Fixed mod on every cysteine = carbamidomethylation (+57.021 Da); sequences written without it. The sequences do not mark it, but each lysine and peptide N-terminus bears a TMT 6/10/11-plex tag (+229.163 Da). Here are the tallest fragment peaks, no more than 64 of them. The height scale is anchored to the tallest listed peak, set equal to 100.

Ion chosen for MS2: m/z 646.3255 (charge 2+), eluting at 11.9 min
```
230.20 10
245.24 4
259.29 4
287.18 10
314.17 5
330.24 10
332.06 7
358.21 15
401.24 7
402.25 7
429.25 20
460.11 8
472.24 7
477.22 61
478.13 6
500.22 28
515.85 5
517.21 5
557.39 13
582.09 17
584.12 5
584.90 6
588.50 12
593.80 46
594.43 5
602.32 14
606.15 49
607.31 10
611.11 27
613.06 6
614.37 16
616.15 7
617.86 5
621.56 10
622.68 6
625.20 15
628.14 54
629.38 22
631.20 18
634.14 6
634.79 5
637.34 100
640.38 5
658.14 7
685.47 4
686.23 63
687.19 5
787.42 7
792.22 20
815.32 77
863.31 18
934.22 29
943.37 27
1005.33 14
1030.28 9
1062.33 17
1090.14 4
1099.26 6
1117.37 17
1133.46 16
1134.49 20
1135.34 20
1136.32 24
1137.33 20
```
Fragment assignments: prec-H2O²⁺ 637.34, b7 815.32, b6 686.23, y4 477.22, y5 606.15, y9 934.22, b4 500.22, b8 943.37, y7 792.22, b3 429.25, y8 863.31, b10 1117.37, b2 358.21, y10 1005.33, a2 330.24, b1 287.18, y5 M+1 607.31, b9 1030.28, y4-NH3 460.11, a4 472.24, y3-NH3 332.06, a3 401.24, a7 787.42, y4 M+1 478.13, b6 M+1 687.19
Proposed peptide: GAAAGEEQSSR
Posterior probability: 0.99
Chemical formula: C48[13C]4H87N16[15N]O21
Calculated mass: 1290.6367 Da
Share of listed intensity explained: 56%
Source protein: NALCN channel auxiliary factor 1 (Nalf1, Q8CCS2)
Observed mass: 1290.636 Da
Order not shown by the fragments: G5-E6

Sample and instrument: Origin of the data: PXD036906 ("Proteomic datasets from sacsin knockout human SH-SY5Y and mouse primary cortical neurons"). Origin (species): Mus musculus. Protease for the digest: trypsin. Fragmentation by CID. Expect fragment mass errors of up to 0.5 m/z.